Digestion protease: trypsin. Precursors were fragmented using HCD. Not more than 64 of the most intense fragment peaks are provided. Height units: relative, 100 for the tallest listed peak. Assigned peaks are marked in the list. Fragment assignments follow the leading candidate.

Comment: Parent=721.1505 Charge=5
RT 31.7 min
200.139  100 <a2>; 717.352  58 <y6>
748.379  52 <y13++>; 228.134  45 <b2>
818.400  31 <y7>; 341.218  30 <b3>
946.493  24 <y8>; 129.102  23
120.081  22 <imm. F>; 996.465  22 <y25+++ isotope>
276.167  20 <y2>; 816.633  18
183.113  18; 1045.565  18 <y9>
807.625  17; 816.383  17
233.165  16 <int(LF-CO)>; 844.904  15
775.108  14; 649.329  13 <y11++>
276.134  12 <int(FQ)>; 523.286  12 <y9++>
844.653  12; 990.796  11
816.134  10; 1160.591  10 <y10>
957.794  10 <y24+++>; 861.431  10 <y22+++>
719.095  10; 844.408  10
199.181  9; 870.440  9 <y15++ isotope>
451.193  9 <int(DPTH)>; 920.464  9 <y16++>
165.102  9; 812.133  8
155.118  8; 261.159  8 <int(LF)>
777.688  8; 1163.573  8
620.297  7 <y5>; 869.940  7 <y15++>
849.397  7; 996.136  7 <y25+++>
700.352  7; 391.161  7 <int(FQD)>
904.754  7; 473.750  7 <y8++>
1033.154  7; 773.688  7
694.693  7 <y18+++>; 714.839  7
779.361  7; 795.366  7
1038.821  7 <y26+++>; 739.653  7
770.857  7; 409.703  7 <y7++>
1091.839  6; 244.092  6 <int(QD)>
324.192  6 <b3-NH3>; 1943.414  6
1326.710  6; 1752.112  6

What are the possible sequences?
  NLLFQDC[+57.0215]EKEQDNKTKDPTHDVKTPNTETR | 99%

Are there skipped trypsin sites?
Number missed: 4, directly after K9, K14, K16 and K23.

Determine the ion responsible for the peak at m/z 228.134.
The signal at m/z 228.134 is annotated b2: the first 2 residues (NL), charge 1+.